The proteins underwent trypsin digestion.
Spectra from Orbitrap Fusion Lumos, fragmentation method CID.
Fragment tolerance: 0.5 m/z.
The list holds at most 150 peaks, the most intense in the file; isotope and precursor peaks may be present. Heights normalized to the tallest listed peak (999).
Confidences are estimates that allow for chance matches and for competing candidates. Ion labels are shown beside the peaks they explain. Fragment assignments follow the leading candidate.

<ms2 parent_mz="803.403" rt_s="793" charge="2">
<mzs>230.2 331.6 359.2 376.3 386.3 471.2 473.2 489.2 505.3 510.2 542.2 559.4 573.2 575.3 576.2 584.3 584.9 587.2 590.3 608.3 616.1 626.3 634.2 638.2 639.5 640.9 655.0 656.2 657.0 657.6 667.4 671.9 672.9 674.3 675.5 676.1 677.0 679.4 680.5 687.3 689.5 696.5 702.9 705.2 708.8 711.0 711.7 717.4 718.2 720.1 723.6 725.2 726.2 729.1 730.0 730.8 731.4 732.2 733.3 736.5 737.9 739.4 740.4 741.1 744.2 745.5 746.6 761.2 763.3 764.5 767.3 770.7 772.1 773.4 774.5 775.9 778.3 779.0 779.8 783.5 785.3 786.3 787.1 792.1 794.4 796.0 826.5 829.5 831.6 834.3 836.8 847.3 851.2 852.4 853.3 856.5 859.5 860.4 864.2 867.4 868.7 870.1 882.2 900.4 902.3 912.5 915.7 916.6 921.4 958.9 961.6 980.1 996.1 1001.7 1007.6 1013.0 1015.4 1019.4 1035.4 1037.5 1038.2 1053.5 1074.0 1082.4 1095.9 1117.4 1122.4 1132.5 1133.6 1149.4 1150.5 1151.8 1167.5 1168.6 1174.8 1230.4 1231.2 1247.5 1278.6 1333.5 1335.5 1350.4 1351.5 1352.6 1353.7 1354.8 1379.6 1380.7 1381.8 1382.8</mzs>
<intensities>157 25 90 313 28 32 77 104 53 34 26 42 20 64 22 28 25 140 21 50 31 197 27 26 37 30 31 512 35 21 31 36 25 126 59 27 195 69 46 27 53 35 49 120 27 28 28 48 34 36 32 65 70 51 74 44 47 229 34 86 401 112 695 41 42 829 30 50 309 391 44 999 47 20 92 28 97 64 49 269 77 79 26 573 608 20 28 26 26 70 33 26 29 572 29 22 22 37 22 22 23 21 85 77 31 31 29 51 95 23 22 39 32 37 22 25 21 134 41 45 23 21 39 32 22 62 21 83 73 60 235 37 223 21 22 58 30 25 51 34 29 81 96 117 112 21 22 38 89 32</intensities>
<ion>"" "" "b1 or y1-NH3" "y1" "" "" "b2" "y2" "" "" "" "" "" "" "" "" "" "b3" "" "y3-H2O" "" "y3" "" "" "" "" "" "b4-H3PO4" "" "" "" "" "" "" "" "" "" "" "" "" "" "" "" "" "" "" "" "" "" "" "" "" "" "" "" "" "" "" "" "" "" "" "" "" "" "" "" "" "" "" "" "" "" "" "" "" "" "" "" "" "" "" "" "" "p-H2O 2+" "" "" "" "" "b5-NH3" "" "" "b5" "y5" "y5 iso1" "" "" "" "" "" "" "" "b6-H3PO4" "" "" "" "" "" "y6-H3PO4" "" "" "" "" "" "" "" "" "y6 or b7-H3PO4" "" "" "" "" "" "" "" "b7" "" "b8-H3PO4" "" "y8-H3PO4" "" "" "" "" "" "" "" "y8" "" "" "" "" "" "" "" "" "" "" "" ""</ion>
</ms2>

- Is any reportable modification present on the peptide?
  Yes, it is modified: a TMT 6/10/11-plex tag on the N-terminus, phosphorylation on S4 and a TMT 6/10/11-plex tag on K9.

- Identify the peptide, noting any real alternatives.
  (+229.16)-ENNS(+79.97)PEHLK(+229.16)
Posterior probability: 99%